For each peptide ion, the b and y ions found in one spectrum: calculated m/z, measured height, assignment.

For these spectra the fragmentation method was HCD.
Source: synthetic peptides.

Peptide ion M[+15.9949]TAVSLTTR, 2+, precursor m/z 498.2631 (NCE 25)
(175.119,30) [y1]|(249.090,660) [b2]|
(276.167,40) [y2]|(289.169,10) [y5++]|
(320.127,270) [b3]|(338.703,30) [y6++]|
(377.214,170) [y3]|(419.196,150) [b4]|
(490.298,160) [y4]|(506.228,20) [b5]|
(577.330,1000) [y5]|(676.399,830) [y6]|
(747.436,790) [y7]|(848.484,140) [y8]

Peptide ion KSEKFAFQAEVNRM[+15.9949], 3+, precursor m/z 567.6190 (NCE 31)
(166.053,170) [y1]|(173.092,50) [b3++]|
(216.134,30) [b2]|(268.136,30) [y4++]|
(322.154,70) [y2]|(345.177,100) [b3]|
(346.192,20) [b6++]|(368.176,30) [y6++]|
(419.727,180) [b7++]|(432.206,40) [y7++]|
(436.197,380) [y3]|(473.272,90) [b4]|
(483.756,110) [b8++]|(519.274,90) [b9++]|
(535.266,610) [y4]|(583.796,90) [b10++]|
(620.340,50) [b5]|(664.308,620) [y5]|
(678.840,60) [y11++]|(691.377,150) [b6]|
(735.345,1000) [y6]|(743.361,60) [y12++]|
(786.877,260) [y13++]|(838.446,150) [b7]|
(863.404,220) [y7]|(966.504,40) [b8]|
(1010.472,50) [y8]|(1037.542,40) [b9]|
(1081.510,50) [y9]|(1228.578,50) [y10]

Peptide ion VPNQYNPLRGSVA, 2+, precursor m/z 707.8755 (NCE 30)
(189.123,70) [y2]|(197.128,140) [b2]|
(311.171,80) [b3]|(439.230,160) [b4]|
(489.278,110) [y5]|(541.791,80) [b9++]|
(552.793,20) [y10++]|(570.301,30) [b10++]|
(613.817,310) [b11++]|(658.341,1000) [y12++]|
(663.352,140) [b12++]|(699.415,700) [y7]|
(716.336,90) [b6]|(813.458,580) [y8]|
(976.521,510) [y9]|(1082.574,30) [b9]|
(1104.580,260) [y10]|(1218.623,410) [y11]|
(1226.628,40) [b11]|(1315.675,80) [y12]

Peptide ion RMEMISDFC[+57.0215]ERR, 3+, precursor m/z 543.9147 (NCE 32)
(166.114,340) [y2++]|(175.119,120) [y1]|
(230.635,20) [y3++]|(288.149,10) [b2]|
(310.650,20) [y4++]|(331.220,30) [y2]|
(374.678,10) [b6++]|(384.185,1000) [y5++]|
(417.191,100) [b3]|(441.698,20) [y6++]|
(485.214,20) [y7++]|(541.756,10) [y8++]|
(548.232,190) [b4]|(607.276,50) [y9++]|
(620.293,20) [y4]|(661.316,60) [b5]|
(671.798,60) [y10++]|(728.312,50) [b11++]|
(737.318,260) [y11++]|(748.348,30) [b6]|
(767.362,10) [y5]|(863.375,370) [b7]|
(1010.443,20) [b8]|(1299.517,60) [b10]

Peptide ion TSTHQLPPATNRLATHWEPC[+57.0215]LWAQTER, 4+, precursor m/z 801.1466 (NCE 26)
(175.119,79) [y1]|(405.209,53) [y3]|
(427.194,132) [b4]|(533.268,105) [y4]|
(555.252,263) [b5]|(576.304,79) [b16+++]|
(580.779,1000) [y9++]|(604.305,290) [y5]|
(638.331,184) [b17+++]|(668.336,395) [b6]|
(681.345,921) [b18+++]|(713.696,79) [b19+++]|
(744.900,79) [b14++]|(767.039,132) [b20+++]|
(790.384,421) [y6]|(795.423,105) [b15++]|
(804.734,79) [b21+++]|(845.417,342) [y21+++]|
(863.953,316) [b16++]|(883.111,105) [y22+++]|
(903.468,184) [y7]|(925.798,26) [y23+++]|
(956.992,79) [b17++]|(971.484,26) [y24+++]|
(1021.514,342) [b18++]|(1063.499,79) [y8]|
(1160.552,842) [y9]|(1219.095,53) [y20++]|
(1267.621,53) [y21++]|(1289.594,105) [y10]

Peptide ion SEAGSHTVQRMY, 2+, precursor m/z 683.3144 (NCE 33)
(182.081,50) [y1]|(217.082,540) [b2]|
(288.119,110) [b3]|(313.122,30) [y2]|
(345.140,50) [b4]|(467.732,340) [y7++]|
(469.223,160) [y3]|(511.248,140) [y8++]|
(527.257,290) [b10++]|(539.759,260) [y9++]|
(569.231,120) [b6]|(575.277,690) [y10++]|
(592.777,180) [b11++]|(597.281,330) [y4]|
(639.798,50) [y11++]|(670.279,140) [b7]|
(696.350,480) [y5]|(769.348,50) [b8]|
(797.397,1000) [y6]|(897.406,90) [b9]|
(934.456,420) [y7]|(1021.488,140) [y8]|
(1078.510,280) [y9]|(1149.547,250) [y10]

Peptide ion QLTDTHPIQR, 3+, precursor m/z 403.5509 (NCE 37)
(175.119,160) [y1]|(242.150,20) [b2]|
(257.161,80) [y4++]|(303.178,100) [y2]|
(325.690,70) [y5++]|(376.214,30) [y6++]|
(416.262,150) [y3]|(484.251,30) [y8++]|
(513.314,1000) [y4]|(650.373,60) [y5]|
(751.421,30) [y6]

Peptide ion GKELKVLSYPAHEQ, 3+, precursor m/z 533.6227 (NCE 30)
(147.076,900) [y1]|(186.124,270) [b2]|
(276.119,40) [y2]|(291.138,330) [y5++]|
(315.166,90) [b3]|(328.211,40) [b6++]|
(372.669,90) [y6++]|(384.753,60) [b7++]|
(413.178,170) [y3]|(428.250,130) [b4]|
(484.215,70) [y4]|(509.800,50) [b9++]|
(556.345,90) [b5]|(581.268,1000) [y5]|
(586.309,110) [y10++]|(642.851,100) [y11++]|
(655.414,100) [b6]|(707.372,220) [y12++]|
(726.896,180) [b13++]|(744.331,210) [y6]|
(831.363,310) [y7]|(855.530,120) [b8]|
(944.447,120) [y8]|(1018.593,50) [b9]|
(1043.516,50) [y9]

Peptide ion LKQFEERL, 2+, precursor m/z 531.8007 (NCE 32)
(132.102,10) [y1]|(242.186,170) [b2]|
(288.203,40) [y2]|(370.245,120) [b3]|
(411.211,10) [y6++]|(417.246,120) [y3]|
(466.253,20) [b7++]|(475.259,300) [y7++]|
(546.288,90) [y4]|(693.357,430) [y5]|
(821.415,1000) [y6]|(949.510,50) [y7]

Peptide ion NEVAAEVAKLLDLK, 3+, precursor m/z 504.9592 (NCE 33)
(147.113,250) [y1]|(244.093,450) [b2]|
(260.197,1000) [y2]|(343.161,160) [b3]|
(365.247,20) [y6++]|(375.224,90) [y3]|
(400.766,30) [y7++]|(450.300,100) [y8++]|
(488.308,90) [y4]|(514.821,170) [y9++]|
(550.340,400) [y10++]|(585.858,900) [y11++]|
(601.392,150) [y5]|(635.392,340) [y12++]|
(699.914,40) [y13++]|(729.487,130) [y6]|
(800.524,280) [y7]|(899.592,160) [y8]|
(1028.635,70) [y9]|(1099.672,80) [y10]|
(1170.709,30) [y11]

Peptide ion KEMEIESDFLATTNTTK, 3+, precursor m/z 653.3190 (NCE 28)
(147.113,20) [y1]|(248.160,40) [y2]|
(333.177,20) [y6++]|(349.208,30) [y3]|
(380.681,30) [b6++]|(389.185,20) [b3]|
(425.237,20) [y8++]|(463.251,80) [y4]|
(481.710,60) [b8++]|(518.228,70) [b4]|
(555.245,60) [b9++]|(564.299,200) [y5]|
(611.787,30) [b10++]|(631.312,140) [b5]|
(665.346,560) [y6]|(736.384,1000) [y7]|
(760.355,100) [b6]|(847.387,50) [b7]|
(849.468,220) [y8]|(855.898,30) [b15++]|
(962.414,490) [b8]|(1109.482,570) [b9]|
(1222.566,70) [b10]|(1293.603,20) [b11]